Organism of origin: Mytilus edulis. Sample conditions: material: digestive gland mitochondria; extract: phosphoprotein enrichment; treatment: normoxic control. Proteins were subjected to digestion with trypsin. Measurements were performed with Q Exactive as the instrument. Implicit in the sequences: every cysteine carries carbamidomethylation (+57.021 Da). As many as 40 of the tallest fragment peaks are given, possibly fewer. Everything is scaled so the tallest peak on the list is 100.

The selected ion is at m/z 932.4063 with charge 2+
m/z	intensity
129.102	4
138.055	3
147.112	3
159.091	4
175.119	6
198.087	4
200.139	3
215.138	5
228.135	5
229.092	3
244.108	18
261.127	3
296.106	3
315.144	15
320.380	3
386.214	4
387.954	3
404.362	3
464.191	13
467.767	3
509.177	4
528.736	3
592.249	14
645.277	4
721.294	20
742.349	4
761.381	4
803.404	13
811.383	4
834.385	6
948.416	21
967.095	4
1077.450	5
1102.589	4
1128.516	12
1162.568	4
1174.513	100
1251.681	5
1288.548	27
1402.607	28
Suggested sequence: GWAFNNPENIEQCER (very high)
Formula: C79H114N24O27S | Theoretical neutral mass: 1862.8006 Da | Precursor error: -1.4 ppm | Bond coverage: 11 of 14 | Precursor neutral mass: 1862.798 Da | Order not shown by the fragments: G1-W2, N9-I10, C13-E14
Ions assigned: y9 1174.513; y11 1402.607; y10 1288.548; y7 948.416; y5 721.294; b2 244.108; b3 315.144; y4 592.249; y3 464.191; y1 175.119; NI internal 228.135; y8 1077.450; W immonium 159.091; NI-CO internal 200.139; NN internal 229.092